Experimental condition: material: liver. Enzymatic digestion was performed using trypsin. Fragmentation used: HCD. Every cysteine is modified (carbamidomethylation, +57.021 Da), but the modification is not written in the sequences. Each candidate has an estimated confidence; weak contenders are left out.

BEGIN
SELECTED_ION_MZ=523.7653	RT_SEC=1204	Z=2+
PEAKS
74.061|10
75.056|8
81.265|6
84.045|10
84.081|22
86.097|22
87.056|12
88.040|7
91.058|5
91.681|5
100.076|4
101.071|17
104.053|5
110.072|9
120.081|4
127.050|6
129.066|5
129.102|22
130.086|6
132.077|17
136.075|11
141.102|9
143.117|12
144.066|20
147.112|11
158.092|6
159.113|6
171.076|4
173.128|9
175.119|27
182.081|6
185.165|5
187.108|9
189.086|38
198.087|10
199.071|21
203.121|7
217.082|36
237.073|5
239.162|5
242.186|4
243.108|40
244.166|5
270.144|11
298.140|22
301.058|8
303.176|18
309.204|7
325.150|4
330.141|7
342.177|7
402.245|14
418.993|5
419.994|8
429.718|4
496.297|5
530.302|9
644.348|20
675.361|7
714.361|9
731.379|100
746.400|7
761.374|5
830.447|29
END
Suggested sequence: DTVSNQVQR [confident]
Mass error: +0.8 ppm
Bonds covered: 7 of 8
Specificity: one end was not made by the enzyme
Order not fixed by the main ion series: D1-T2
Explained peaks:
| m/z | ion |
|---|---|
| 74.061 | immonium T |
| 84.045 | immonium Q-NH3 |
| 87.056 | immonium N |
| 88.040 | a1 |
| 101.071 | immonium Q |
| 158.092 | y1-NH3 |
| 159.113 | internal VS-CO |
| 175.119 | y1 |
| 187.108 | internal VS |
| 189.086 | a2 |
| 199.071 | b2-H2O |
| 217.082 | b2 |
| 243.108 | internal NQ |
| 298.140 | b3-H2O |
| 303.176 | y2 |
| 330.141 | internal SNQ |
| 342.177 | internal NQV |
| 402.245 | y3 |
| 530.302 | y4 |
| 644.348 | y5 |
| 731.379 | y6 |
| 830.447 | y7 |